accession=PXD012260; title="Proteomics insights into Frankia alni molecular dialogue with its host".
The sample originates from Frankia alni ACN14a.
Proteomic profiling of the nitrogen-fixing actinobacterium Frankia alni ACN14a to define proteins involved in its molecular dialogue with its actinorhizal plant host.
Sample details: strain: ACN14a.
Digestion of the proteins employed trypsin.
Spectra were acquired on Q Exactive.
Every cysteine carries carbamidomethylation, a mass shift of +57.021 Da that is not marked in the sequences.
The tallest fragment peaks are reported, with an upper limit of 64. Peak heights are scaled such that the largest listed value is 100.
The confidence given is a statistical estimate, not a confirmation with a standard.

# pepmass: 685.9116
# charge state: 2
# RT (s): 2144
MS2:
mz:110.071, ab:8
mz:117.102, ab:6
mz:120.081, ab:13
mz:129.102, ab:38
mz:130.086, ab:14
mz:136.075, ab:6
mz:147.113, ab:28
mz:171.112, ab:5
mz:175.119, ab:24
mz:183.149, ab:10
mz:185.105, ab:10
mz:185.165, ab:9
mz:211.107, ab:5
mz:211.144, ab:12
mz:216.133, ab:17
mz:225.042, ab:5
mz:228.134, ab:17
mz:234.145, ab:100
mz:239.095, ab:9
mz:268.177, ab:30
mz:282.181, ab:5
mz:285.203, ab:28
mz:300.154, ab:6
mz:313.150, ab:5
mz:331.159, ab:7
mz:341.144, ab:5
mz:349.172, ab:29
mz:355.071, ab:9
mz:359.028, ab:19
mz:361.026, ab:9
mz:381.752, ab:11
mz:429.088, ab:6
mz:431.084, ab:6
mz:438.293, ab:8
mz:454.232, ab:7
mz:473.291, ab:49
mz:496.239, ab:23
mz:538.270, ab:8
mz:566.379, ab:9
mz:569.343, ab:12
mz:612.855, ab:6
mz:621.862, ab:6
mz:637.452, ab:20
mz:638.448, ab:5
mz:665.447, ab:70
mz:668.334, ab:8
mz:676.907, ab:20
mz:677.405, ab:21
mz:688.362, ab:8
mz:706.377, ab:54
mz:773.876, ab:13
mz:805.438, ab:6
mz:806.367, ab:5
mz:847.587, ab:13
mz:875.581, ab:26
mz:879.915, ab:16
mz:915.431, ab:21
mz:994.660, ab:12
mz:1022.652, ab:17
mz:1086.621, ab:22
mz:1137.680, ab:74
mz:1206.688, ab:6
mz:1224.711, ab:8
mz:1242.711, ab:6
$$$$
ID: KRPALVPLFDSK - very strong
PTMs: none
Precursor error: +0.3 ppm
Intensity explained: 72%
Bonds covered: 9 of 11
Taxon: Frankia alni
Order not fixed by the main ion series: P3-L5
Peak identities: 147.113 = y1, 234.145 = y2, 349.172 = y3, 496.239 = y4, 706.377 = y6, 805.438 = y7, 1086.621 = y10, 1242.711 = y11, 621.862 = y11^2, 285.203 = b2, 566.379 = b5, 665.447 = b6, 381.752 = b7^2, 875.581 = b8, 438.293 = b8^2, 1022.652 = b9, 1137.680 = b10, 569.343 = b10^2, 1224.711 = b11, 612.855 = b11^2, 129.102 = y1-H2O, 130.086 = y1-NH3, 216.133 = y2-H2O, 331.159 = y3-H2O, 688.362 = y6-H2O, 268.177 = b2-NH3, 1206.688 = b11-H2O, 637.452 = a6, 847.587 = a8, 994.660 = a9, 676.907 = precursor-H2O^2, 677.405 = precursor-NH3^2, 183.149 = internal PL-CO, 211.144 = internal PL, 282.181 = internal PAL, 120.081 = Imm-F